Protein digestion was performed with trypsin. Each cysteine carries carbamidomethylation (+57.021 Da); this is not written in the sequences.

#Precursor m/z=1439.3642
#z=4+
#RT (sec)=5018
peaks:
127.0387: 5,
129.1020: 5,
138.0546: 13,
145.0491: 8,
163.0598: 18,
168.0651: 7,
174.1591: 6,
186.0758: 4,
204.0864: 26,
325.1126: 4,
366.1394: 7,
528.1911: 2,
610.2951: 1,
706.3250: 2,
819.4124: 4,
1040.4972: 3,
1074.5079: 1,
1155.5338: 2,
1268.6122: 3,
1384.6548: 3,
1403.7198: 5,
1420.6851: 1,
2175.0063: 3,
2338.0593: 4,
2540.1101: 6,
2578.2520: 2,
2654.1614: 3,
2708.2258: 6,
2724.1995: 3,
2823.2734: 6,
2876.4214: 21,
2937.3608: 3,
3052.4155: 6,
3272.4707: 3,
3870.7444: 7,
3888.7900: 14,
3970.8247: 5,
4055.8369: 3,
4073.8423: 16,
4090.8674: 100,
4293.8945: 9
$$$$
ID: GPSQAQHISYSLDGGYTFQHYSDNAVLDIN[Glycan:HexNAc2Hex9]SSNFR picked at isotope +1 [0.90]
Elemental formula: C240H362N50O113; Bonds covered: 10 of 34
Marked peaks: 138.0546 (HexNAc fragment), 168.0651 (HexNAc-2H2O), 186.0758 (HexNAc-H2O), 204.0864 (HexNAc), 366.1394 (HexHexNAc), 528.1911 (Hex2HexNAc), 610.2951 (y5), 706.3250 (b7), 819.4124 (b8), 1074.5079 (Y2 4+), 1155.5338 (Y4 4+), 1384.6548 (b13), 2175.0063 (b20), 2338.0593 (b21), 2540.1101 (b23), 2654.1614 (b24), 2937.3608 (b27), 3052.4155 (b28), 3888.7900 (Y0)